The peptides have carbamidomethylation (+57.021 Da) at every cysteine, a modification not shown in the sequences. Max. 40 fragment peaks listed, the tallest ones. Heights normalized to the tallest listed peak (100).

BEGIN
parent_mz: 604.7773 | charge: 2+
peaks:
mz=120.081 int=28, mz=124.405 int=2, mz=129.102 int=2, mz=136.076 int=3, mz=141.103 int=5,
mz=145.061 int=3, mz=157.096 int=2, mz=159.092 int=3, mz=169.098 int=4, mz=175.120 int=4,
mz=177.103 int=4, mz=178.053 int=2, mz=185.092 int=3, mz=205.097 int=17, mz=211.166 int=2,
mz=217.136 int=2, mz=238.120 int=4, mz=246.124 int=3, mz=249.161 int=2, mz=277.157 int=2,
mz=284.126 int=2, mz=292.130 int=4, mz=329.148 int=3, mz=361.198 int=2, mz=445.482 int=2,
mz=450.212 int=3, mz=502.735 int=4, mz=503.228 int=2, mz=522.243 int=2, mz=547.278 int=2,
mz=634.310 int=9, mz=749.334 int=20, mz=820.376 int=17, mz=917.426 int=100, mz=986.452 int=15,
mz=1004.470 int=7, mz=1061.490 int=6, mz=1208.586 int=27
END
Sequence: FGSPADSWWR (prob. 0.99)
Modifications: none | Chemical formula: C57H73N15O15 | Calculated mass: 1207.5411 Da | Precursor error: -0.8 ppm | Matched intensity: 82% | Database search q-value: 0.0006 | Source protein: ATP-dependent RNA helicase DHX30 (DHX30, Q7L2E3) | Taxon: Homo sapiens | Measured neutral mass: 1207.540 Da
Peaks accounted for: {"175.12": "y1 +R", "361.20": "y2 +W", "547.28": "y3 +W", "634.31": "y4 +S", "749.33": "y5 +D", "820.38": "y6 +A", "917.43": "y7 +P", "1004.47": "y8 +S", "502.74": "y8^2", "1061.49": "y9 +G", "205.10": "b2 +FG", "292.13": "b3 +S", "450.21": "y7-H2O^2", "986.45": "y8-H2O", "522.24": "y9-H2O^2", "177.10": "a2", "141.10": "internal PA-CO", "145.06": "internal GS", "157.10": "internal SP-CO", "169.10": "internal PA", "185.09": "internal SP", "284.13": "internal PAD", "120.08": "imm F", "159.09": "imm W"}

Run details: This one is from Homo sapiens. Sample details: strain: HEK293T; material: cell lysate immunoprecipitate; genotype: overexpression of tagged ZMYND8, ubiquitin and SPOP. Enzymatic digestion was performed using trypsin. The peptides were measured on LTQ Orbitrap Elite. Fragment m/z values are singly charged equivalents where a charge could be assigned, and as recorded otherwise.